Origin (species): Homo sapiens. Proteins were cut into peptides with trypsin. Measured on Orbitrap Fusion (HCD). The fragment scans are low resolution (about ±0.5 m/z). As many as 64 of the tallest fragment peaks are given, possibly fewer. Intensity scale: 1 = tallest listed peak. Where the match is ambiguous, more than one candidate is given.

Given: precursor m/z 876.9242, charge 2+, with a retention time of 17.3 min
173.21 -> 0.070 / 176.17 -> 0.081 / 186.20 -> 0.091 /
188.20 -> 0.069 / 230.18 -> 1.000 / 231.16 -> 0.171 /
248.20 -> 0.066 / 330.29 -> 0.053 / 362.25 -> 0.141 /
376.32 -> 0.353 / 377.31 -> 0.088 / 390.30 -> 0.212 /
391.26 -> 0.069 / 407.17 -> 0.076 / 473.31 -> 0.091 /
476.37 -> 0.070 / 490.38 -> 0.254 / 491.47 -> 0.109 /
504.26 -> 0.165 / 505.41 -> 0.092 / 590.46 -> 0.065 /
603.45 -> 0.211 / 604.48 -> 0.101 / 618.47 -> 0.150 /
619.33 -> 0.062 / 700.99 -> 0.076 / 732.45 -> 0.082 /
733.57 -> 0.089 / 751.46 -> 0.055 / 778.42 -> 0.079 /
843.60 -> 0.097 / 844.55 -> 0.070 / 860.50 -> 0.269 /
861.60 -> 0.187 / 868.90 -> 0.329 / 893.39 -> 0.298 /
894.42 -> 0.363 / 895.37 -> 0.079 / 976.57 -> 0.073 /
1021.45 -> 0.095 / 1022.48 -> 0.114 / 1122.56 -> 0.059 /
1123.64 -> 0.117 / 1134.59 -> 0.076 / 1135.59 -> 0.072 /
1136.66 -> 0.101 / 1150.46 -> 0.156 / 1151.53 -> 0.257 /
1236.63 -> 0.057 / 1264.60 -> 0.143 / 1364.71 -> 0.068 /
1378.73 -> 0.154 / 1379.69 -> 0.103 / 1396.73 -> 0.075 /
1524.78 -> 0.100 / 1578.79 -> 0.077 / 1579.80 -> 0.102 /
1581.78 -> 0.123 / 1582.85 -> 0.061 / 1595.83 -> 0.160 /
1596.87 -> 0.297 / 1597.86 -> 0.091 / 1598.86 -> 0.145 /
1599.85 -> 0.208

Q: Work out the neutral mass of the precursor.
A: First m/z − 1.00728, then × 2: 1751.834 Da.

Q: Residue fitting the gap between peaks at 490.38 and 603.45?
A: Gap 113.07: leucine or isoleucine (L/I), residue mass 113.08.

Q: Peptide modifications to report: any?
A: Yes, a TMT 6/10/11-plex tag on the N-terminus, carbamidomethylation on C1, carbamidomethylation on C4 and a TMT 6/10/11-plex tag on K10.

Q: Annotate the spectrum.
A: 376.32 (y1 +K(tmt)), 490.38 (y2 +N), 603.45 (y3 +L), 732.45 (y4 +E), 860.50 (y5 +Q), 390.30 (b1 +(tmt)-C(cam)), 504.26 (b2 +N), 618.47 (b3 +N), 778.42 (b4 +C(cam)), 893.39 (b5 +D), 1021.45 (b6 +Q), 1150.46 (b7 +E), 473.31 (y2-NH3), 843.60 (y5-NH3), 362.25 (a1), 476.37 (a2), 590.46 (a3), 1122.56 (a7), 868.90 (p-NH3++), 377.31 (y1 isotope), 391.26 (b1 isotope), 491.47 (y2 isotope), 604.48 (y3 isotope), 619.33 (b3 isotope), 861.60 (y5 isotope)

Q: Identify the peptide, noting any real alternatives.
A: (tmt)-C(cam)NNC(cam)DQELNK(tmt)
Estimated confidence: 99%

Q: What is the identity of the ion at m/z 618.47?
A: What appears at m/z 618.47 is b3, namely the first 3 residues (CNN), charge 1+.

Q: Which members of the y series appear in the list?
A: y1, y2, y3, y4 and y5.

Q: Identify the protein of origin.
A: Nucleolar protein 11 (NOL11, Q9H8H0), residues 557 to 566.